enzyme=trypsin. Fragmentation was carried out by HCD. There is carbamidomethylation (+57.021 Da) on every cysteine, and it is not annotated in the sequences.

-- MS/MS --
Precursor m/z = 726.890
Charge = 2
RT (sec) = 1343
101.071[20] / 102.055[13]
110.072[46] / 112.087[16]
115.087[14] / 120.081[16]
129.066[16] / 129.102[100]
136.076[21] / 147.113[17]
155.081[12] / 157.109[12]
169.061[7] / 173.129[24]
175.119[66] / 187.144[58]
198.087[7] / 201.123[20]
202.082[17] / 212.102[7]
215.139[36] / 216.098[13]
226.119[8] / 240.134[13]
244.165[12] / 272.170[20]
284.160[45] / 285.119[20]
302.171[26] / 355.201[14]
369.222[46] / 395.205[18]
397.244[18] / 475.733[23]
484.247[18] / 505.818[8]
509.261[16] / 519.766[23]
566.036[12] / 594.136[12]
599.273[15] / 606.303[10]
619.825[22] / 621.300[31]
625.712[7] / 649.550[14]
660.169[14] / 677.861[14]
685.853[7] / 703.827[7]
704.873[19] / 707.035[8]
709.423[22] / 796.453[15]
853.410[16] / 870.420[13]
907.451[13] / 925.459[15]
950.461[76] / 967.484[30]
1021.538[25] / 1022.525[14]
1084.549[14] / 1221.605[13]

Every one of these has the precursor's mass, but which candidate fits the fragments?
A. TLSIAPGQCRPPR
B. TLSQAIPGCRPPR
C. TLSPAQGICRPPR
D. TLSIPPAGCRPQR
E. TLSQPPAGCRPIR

The answer is A.

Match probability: 99%
Peak annotations: imm(Q) = 101.071; imm(R-NH3) = 112.087; int PG = 155.081; y1-H2O = 157.109; int LS-CO = 173.129; y1 = 175.119; a2 = 187.144; int LS = 201.123; b2 = 215.139; int APG = 226.119; y2 = 272.170; b3-H2O = 284.160; b3 = 302.171; y3 = 369.222; b4-H2O = 397.244; y8-NH3++ = 475.733; y8++ = 484.247; y9++ = 519.766; int PGQCR = 599.273; y11++ = 619.825; y7-NH3 = 853.410; y7 = 870.420; y8-NH3 = 950.461; y8 = 967.484; b10 = 1084.549; y11-NH3 = 1221.605